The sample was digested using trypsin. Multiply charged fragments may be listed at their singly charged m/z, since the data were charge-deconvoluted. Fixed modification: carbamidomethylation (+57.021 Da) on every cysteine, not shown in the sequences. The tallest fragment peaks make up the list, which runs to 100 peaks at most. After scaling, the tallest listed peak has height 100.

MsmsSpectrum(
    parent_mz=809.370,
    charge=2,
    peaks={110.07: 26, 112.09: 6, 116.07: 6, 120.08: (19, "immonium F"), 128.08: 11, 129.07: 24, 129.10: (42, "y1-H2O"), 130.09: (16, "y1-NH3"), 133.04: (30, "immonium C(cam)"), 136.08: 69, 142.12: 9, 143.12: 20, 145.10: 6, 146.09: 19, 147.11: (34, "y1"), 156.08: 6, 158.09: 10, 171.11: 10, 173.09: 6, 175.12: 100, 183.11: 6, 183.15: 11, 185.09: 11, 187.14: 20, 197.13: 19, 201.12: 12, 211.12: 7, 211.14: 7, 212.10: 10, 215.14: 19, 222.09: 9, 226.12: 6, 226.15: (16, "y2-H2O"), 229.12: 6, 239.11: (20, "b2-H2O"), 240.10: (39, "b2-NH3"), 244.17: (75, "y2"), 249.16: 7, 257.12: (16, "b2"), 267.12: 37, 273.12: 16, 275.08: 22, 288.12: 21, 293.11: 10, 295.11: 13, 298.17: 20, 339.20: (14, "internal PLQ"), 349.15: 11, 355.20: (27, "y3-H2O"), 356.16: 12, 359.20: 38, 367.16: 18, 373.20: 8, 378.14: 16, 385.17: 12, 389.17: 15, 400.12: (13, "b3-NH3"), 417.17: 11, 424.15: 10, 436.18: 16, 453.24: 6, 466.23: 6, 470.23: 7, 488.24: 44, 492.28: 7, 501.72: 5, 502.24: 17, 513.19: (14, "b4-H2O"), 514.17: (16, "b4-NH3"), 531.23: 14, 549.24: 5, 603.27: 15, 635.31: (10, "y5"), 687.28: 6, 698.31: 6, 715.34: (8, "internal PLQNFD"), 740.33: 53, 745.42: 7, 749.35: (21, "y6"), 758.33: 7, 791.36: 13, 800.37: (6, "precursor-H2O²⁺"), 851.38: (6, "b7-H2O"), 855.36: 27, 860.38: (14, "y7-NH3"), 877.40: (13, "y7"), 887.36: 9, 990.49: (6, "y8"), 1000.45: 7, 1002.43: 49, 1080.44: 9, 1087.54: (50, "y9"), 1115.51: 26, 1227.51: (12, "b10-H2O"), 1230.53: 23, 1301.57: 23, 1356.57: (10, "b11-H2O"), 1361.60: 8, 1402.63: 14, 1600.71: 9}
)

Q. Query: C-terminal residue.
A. K (lysine).

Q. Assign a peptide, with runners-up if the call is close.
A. QQCNPLQNFDEPK
Probability correct: 99%

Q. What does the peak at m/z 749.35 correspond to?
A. You are looking at y6 at m/z 749.35, which corresponds to the last 6 residues (NFDEPK), charge 1+.

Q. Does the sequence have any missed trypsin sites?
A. Zero.

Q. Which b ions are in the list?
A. b2.